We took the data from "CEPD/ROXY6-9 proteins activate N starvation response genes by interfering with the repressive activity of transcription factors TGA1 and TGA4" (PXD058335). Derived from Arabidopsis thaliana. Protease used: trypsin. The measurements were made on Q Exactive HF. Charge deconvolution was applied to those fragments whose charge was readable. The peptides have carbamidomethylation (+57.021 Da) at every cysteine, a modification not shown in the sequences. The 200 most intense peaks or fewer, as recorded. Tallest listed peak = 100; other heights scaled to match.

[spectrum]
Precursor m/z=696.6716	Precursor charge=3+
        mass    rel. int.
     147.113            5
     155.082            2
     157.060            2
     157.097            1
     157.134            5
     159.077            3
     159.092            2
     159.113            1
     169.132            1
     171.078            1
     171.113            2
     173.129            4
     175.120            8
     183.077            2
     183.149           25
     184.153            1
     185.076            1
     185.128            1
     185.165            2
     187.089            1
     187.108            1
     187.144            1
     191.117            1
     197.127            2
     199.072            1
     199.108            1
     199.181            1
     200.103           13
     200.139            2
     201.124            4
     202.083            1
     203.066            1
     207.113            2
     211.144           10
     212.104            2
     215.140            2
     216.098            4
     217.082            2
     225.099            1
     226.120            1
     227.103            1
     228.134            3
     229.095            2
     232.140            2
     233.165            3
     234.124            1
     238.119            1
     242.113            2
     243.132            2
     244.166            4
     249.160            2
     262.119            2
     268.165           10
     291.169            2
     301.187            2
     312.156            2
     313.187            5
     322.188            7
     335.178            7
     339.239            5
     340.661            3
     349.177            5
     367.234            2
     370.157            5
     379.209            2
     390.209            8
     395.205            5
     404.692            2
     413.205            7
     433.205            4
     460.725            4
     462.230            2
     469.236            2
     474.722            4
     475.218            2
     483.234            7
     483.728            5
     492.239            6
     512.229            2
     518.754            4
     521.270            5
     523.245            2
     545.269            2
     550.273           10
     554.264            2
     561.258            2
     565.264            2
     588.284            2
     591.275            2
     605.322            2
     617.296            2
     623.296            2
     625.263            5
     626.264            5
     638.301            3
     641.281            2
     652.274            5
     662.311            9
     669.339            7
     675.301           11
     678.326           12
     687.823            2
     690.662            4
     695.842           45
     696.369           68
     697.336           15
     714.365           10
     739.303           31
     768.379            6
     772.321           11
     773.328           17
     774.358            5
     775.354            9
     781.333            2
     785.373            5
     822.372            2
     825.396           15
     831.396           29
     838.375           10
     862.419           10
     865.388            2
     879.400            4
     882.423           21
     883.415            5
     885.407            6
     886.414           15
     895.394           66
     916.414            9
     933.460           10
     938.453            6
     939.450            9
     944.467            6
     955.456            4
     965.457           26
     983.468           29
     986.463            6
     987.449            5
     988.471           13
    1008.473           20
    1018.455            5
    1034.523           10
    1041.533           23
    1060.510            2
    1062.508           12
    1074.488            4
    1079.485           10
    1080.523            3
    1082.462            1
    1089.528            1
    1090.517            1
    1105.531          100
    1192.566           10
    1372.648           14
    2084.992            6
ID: AIHGGNFQGTPIGVSM(+15.99)DNTR
Reliability: 0.99
Competing matches: none
Modified residues: oxidation on M16
Molecular formula: C87H138N28O30S
Error: +3.6 ppm
Precursor neutral mass: 2086.993 Da
Peak identities:
  157.10 internal GV
  157.13 a_2
  159.08 internal GT
  159.11 internal VS-CO
  171.11 internal IG
  175.12 y_1
  183.15 internal PI-CO
  184.15 internal PI-CO iso1
  185.13 b_2
  187.11 internal VS
  199.11 internal TP
  211.14 internal PI
  216.10 internal NT
  229.10 internal GGN
  234.12 internal NF-CO
  262.12 internal NF
  268.17 internal PIG
  322.19 b_3
  340.66 b_7-NH3++
  349.18 b_7++
  367.23 internal PIGV
  370.16 y_6++
  379.21 b_4
  390.21 y_3
  404.69 b_8-NH3++
  413.21 b_8++
  433.21 b_9-NH3++
  483.23 b_10-H2O++
  483.73 b_10-NH3++
  492.24 b_10++
  550.27 b_6
  623.30 y_12-H2O++
  652.27 y_5
  687.82 y_13-NH3++
  690.66 precursor-H2O+++
  739.30 y_6
  825.40 b_8
  831.40 y_8-CH4SO
  838.38 y_7
  865.39 b_9-NH3
  882.42 b_9
  895.39 y_8
  965.46 b_10-H2O
  983.47 b_10
  1008.47 y_9
  1041.53 y_10-CH4SO
  1062.51 b_11-H2O
  1080.52 b_11
  1105.53 y_10